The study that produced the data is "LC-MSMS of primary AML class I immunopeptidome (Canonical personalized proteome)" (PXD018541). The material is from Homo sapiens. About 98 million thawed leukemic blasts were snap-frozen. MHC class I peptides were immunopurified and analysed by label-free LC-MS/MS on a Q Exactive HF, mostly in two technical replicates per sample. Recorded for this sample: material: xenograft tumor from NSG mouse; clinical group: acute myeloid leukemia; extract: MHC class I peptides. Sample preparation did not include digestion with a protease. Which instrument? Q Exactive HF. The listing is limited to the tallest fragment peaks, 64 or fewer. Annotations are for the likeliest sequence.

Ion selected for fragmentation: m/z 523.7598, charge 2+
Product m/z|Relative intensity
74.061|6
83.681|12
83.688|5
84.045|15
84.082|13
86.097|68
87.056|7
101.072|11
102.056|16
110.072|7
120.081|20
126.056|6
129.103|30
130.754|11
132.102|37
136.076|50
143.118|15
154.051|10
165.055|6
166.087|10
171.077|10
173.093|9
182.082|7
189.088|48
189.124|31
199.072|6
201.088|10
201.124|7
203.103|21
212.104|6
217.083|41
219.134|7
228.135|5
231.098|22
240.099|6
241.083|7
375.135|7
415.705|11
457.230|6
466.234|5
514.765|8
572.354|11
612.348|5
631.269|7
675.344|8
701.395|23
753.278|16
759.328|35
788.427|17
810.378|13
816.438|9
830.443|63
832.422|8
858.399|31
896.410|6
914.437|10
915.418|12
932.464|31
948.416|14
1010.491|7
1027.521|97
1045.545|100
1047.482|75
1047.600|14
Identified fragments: y1 +L (132.102), y2 +G (189.124), y5 +RQV (572.354), y6 +E (701.395), y7 +E (830.443), b2 +SE (217.083), b5 +EER (631.269), b6 +Q (759.328), b7 +V (858.399), b8 +G (915.418), b2-H2O (199.072), a2 (189.088), imm(E-H2O) (84.045), imm(L/I) (86.097), imm(Q) (101.072), imm(E) (102.056)
Peptide: SEEERQVGL (0.99)
Modifications: none
Chemical formula: C42H71N13O18
Calculated mass: 1045.5040 Da
Backbone bonds with an ion: 7 of 8
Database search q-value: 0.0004
Protein's organism: Homo sapiens
Order not fixed by the main ion series: S1-E2